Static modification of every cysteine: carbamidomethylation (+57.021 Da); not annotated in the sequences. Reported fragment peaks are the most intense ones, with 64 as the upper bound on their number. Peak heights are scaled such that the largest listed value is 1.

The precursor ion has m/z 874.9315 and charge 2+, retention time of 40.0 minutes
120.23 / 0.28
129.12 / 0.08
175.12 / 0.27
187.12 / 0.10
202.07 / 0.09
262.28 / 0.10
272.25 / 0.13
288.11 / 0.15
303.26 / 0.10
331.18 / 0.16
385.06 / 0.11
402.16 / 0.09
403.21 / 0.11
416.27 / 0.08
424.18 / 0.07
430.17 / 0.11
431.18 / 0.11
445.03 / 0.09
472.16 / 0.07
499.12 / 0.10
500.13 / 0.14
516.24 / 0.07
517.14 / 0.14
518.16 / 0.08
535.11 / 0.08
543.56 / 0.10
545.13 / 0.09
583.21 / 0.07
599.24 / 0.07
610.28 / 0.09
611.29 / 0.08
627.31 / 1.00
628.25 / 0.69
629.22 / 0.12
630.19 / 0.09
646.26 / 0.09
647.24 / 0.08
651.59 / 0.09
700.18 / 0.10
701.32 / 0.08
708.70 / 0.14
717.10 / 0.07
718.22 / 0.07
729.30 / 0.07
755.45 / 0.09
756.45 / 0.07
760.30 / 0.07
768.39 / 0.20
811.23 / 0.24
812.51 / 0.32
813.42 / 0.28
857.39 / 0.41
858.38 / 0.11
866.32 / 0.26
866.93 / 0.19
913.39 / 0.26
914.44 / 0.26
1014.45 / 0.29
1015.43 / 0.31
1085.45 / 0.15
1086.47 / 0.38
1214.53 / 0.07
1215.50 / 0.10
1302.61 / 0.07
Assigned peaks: immonium F (120.23); y1 (175.12); b2 (187.12); y2 (303.26); y3 (416.27); b4-18 (430.17); b4-17 (431.18); b5-18 (517.14); b5 (535.11); y10^2+ (543.56); y5-17 or b12^2+ (610.28); y5 (627.31); b6-18 (646.26); y12^2+ (651.59); b7-18 (717.10); y6 (755.45); y7 (812.51); y8 (913.39); y9 (1014.45); y10 (1085.45); y11 (1214.53)
Potential peptides:
* EGFNSEATTGKPNLQR (secure, 99%)
Precursor mass error: -0.3 ppm
Protein: site-specific DNA-methyltransferase (adenine-specific) (SPN3US_0105, G5DEJ8)
Organism: Salmonella phage
Order not fixed by the main ion series: E1-G2, F3-N4, P12-N13

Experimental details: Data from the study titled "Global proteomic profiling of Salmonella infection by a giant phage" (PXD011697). Sample source (organism): Salmonella phage SPN3US. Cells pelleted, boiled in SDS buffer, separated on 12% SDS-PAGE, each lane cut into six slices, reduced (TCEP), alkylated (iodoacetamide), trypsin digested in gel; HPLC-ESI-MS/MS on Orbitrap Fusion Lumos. The sample: material: cells; medium: M9CA medium with glucose. The digesting enzyme was trypsin. Data were collected on Orbitrap Fusion Lumos. Expect fragment mass errors of up to 0.5 m/z.